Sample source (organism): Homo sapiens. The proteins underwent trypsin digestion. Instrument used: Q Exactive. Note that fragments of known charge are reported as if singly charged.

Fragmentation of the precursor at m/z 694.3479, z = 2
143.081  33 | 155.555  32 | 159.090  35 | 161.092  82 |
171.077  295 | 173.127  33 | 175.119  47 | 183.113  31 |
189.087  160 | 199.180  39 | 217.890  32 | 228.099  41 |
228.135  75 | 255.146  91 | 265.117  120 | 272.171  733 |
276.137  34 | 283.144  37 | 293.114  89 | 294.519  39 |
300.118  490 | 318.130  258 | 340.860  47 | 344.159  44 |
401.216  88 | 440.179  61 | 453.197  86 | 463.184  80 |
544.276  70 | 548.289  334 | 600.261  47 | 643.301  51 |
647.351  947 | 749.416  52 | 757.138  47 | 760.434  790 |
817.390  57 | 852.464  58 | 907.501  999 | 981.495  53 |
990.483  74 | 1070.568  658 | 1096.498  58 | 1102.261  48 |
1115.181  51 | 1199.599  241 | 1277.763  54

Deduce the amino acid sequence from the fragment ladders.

In neutral form, the 2+ precursor at m/z 694.3479 has a mass of 1386.681 Da.

For the y series, read from the C-terminus and start from water plus a proton (19.018):
y1 175.119: +156.101 = R
y2 272.171: +97.052 = P
y3 401.216: +129.045 = E
y4 548.289: +147.073 = F
y5 647.351: +99.062 = V
y6 760.434: +113.083 = L/I
y7 907.501: +147.067 = F
y8 1070.568: +163.067 = Y
y9 1199.599: +129.031 = E
From the last y ion to the intact peptide (MH+): 188.09 = a gap, perhaps S + T

b series read N-terminus first; origin at a proton (1.007):
b2 189.087: +188.080 = a gap, perhaps G + M, or S + T
b3 318.130: +129.043 = E

Result: <gap 188.080>EYFLVFEPR, incomplete where a mass is shown. Any L could be I.

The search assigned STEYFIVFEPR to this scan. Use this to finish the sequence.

188.080 Da is ST, whose residues add up to 188.080.
The whole peptide comes to 1386.682 Da, against 1386.681 measured.

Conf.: 99%
Identified fragments: y1 = 175.119, y2 = 272.171, y3 = 401.216, y4 = 548.289, y5 = 647.351, y6 = 760.434, y7 = 907.501, y8 = 1070.568, y9 = 1199.599, b2 = 189.087, b3 = 318.130, y2-NH3 = 255.146, b2-H2O = 171.077, b3-H2O = 300.118, b4-H2O = 463.184, a2 = 161.092, internal EY-CO = 265.117, internal EY = 293.114, internal EYF = 440.179